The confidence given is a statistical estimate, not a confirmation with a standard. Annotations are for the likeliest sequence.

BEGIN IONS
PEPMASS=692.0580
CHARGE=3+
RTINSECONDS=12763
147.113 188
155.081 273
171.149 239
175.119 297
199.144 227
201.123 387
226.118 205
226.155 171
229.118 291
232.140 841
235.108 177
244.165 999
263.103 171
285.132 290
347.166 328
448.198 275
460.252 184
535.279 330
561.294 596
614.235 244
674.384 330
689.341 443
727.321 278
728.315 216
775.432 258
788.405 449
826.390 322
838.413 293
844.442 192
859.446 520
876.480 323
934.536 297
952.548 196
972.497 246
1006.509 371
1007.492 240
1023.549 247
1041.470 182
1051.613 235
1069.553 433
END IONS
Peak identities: 175.12 (y(1) +R), 232.14 (y(2) +G), 347.17 (y(3) +N(+0.98)), 460.25 (y(4) +I), 561.29 (y(5) +T), 674.38 (y(6) +L), 775.43 (y(7) +T), 876.48 (y(8) +T), 1023.55 (y(9) +F), 199.14 (b(2) +VV), 952.55 (b(9)), 1051.61 (b(10) +V), 859.45 (y(8)-NH3), 934.54 (b(9)-H2O), 171.15 (a(2)), 201.12 (internal-IN(+0.98)-CO), 226.16 (internal-KP), 229.12 (internal-IN(+0.98))
Top hit: VVLKPNDVSVFTTLTIN(+0.98)GR [confident]
Chemical formula: C93H156N24O29 | Precursor mass error: +2.5 ppm | Bonds covered: 11 of 18 | Protein match: Rap guanine nucleotide exchange factor 4 (RAPGEF4, A0A8I3WLA2) | Position in protein: 727-745 | Measured neutral mass: 2073.152 Da | Order taken from the database: L3-S9

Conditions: The study covers Callithrix jacchus and Mus musculus. Sample conditions: health: normal; time: adult; extract: postsynaptic density fraction. Proteolysis was carried out with trypsin. MS instrument: Q Exactive HF-X | fragmentation: HCD.